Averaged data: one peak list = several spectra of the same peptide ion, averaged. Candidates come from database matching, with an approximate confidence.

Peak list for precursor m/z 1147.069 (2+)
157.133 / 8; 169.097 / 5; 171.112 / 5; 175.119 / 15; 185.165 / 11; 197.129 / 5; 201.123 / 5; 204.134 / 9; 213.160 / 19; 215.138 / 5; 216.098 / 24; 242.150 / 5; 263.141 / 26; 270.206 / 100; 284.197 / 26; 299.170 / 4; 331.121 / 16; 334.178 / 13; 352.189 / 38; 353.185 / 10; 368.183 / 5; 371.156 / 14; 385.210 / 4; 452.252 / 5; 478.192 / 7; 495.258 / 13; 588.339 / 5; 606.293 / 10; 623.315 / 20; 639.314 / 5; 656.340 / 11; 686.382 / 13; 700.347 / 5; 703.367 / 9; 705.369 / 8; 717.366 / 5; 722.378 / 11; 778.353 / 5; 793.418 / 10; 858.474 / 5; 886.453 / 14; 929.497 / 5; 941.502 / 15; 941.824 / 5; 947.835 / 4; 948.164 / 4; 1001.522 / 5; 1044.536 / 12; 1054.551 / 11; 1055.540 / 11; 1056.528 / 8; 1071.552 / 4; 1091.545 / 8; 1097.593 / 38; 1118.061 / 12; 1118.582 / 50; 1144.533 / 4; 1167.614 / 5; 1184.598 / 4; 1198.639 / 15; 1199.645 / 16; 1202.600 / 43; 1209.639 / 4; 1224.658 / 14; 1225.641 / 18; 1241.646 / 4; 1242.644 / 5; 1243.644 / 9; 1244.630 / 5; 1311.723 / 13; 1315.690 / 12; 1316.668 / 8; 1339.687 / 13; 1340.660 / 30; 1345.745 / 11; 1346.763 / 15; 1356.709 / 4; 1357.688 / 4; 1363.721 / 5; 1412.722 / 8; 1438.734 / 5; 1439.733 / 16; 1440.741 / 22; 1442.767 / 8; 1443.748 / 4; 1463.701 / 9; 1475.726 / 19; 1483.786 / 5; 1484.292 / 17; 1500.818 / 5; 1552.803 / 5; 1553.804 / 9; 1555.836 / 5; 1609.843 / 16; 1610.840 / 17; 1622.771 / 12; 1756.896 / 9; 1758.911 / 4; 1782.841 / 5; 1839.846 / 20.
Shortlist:
#1 [Carbamidomethyl]-LVAIGC[Carbamidomethyl]FC[Carbamidomethyl]IGTNQVDLDAAAK | high, 90%
Modified residues: carbamidomethylation on the N-terminus, carbamidomethylation on C6 and carbamidomethylation on C8; Elemental formula: C98H161N27O32S2; Explained intensity: 12%; Backbone bonds with an ion: 9 of 20; Protein: D-3-phosphoglycerate dehydrogenase (serA, P0A9T0); Protein positions: 76-96; Species: Escherichia coli
What each peak is: b1 at 171.112, y2-NH3 at 201.123, y6 at 588.339, y7 at 703.367, y10 at 1044.536, b9 at 1091.545, y12-H2O at 1184.598, y12 at 1202.600, y13 at 1315.690, y14 at 1475.726, y16 at 1782.841, y17 at 1839.846

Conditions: Taxon: Escherichia coli. Acquired with HCD fragmentation.